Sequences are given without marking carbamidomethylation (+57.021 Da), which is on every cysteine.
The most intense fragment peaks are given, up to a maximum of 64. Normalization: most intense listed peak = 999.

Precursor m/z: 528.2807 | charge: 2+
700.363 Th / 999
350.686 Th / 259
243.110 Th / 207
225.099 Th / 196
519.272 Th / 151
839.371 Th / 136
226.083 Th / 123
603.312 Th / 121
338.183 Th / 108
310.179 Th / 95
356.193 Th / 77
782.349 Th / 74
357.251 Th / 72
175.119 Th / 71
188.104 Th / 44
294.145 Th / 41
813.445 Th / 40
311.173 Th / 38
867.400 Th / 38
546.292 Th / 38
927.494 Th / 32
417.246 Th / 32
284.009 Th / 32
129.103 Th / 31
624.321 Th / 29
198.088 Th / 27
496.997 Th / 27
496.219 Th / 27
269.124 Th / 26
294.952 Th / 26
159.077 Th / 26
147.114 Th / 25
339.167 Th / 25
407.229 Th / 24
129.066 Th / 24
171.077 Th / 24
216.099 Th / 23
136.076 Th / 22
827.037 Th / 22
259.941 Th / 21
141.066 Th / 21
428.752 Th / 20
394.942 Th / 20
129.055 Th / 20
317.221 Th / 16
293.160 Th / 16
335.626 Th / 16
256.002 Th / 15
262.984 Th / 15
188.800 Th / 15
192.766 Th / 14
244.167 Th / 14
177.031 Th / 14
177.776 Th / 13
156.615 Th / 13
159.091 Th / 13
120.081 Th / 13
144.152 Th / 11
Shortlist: {"QNIPGEIER": "99%"}
Mods: none
Formula: C44H74N14O16
Calculated mass: 1054.5407 Da
Precursor mass error: +5.8 ppm
Intensity explained: 67%
Bonds covered: 7 of 8
Protein: Potassium voltage-gated channel subfamily A member 10 (KCNA10, Q16322)
Location: 474-482
Species: Homo sapiens
Order taken from the database: I7-E8
Peak labels: y1 at 175.119, b2-H2O at 225.099, b2-NH3 at 226.083, b2 at 243.110, b3-H2O at 338.183, b3-NH3 at 339.167, y6 2+ at 350.686, b3 at 356.193, y7 2+ at 407.229, y3 at 417.246, parent-H2O 2+ at 519.272, y4 at 546.292, y5 at 603.312, y6 at 700.363, y7 at 813.445, y8 at 927.494

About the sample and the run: Taxon: Homo sapiens. Peptides were produced with trypsin as the protease. Fragmentation type: HCD.